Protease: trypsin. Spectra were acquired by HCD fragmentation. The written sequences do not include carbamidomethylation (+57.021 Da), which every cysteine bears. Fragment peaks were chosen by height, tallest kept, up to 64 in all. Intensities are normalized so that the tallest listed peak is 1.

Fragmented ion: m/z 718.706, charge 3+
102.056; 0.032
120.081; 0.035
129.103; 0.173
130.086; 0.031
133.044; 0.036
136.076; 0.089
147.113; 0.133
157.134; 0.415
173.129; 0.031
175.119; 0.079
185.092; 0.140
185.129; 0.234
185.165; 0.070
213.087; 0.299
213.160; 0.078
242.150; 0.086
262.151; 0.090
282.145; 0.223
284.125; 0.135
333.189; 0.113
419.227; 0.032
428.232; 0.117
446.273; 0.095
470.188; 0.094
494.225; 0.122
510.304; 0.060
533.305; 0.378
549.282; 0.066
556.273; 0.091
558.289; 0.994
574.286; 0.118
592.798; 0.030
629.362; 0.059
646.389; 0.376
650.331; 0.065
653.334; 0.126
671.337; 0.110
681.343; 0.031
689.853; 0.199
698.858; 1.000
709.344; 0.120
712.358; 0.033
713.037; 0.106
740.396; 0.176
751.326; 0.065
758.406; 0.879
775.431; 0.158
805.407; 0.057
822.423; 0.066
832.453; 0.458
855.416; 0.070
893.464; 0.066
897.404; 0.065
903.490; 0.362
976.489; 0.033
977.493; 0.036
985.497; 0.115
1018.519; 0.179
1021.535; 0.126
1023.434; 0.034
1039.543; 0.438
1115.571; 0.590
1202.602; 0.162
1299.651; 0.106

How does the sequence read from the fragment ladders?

Precursor at m/z 718.706 and 3+, hence neutral mass 2153.096 Da.

The y-ion series, read from the C-terminus, with a start of 19.018 (water plus a proton):
y1 175.119: +156.101 = R
y2 262.151: +87.032 = S
y3 333.189: +71.038 = A
y4 446.273: +113.084 = L/I
y5 533.305: +87.032 = S
y6 646.389: +113.084 = L/I
y7 775.431: +129.042 = E
y8 832.453: +57.022 = G
y9 903.490: +71.037 = A
y10 1018.519: +115.029 = D
y11 1115.571: +97.052 = P
y12 1202.602: +87.031 = S
y13 1299.651: +97.049 = P
From the final y ion to the full peptide (MH+): 854.45 = unidentified residues

Stepping through the b ions from the N-terminus, beginning from a proton (1.007):
b2 185.129: +184.122 = perhaps A + L/I (order unknown)
b3 242.150: +57.021 = G
b? 629.362: +387.212 = unidentified residues
b? 758.406: +129.044 = E
b? 1039.543: +281.137 = unidentified residues

The complement of y 1299.651 lies 97.05 from b 758.406: P

The steps fix [gap 184.122]G[gap 387.212]EPPSPDAGELSLASR, where a mass stands for residues that they leave open. Each L may be isoleucine.

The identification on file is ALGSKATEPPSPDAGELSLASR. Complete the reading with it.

Gap 184.122 -> AL (184.121)
Gap 387.212 -> SKAT (387.212)
Calculated mass 2153.096 Da; observed 2153.096 Da.

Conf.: high
Marked peaks:
102.056  Imm-E
157.134  a2
175.119  y1
185.092  internal PS
185.129  b2
213.087  internal PD
242.150  b3
262.151  y2
282.145  internal PPS
284.125  internal PDA
333.189  y3
419.227  b9-H2O^2
428.232  b9^2
446.273  y4
470.188  internal PDAGE
494.225  internal PPSPD
510.304  b6-H2O
533.305  y5
549.282  y11-H2O^2
558.289  y11^2
592.798  y12-H2O^2
629.362  b7
646.389  y6
650.331  y13^2
681.343  b15-H2O^2
689.853  y14-H2O^2
698.858  y14^2
713.037  prec-NH3^3
740.396  b8-H2O
758.406  b8
775.431  y7
832.453  y8
903.490  y9
976.489  y20-H2O^2
985.497  y20^2
1018.519  y10
1021.535  b11-H2O
1039.543  b11
1115.571  y11
1202.602  y12
1299.651  y13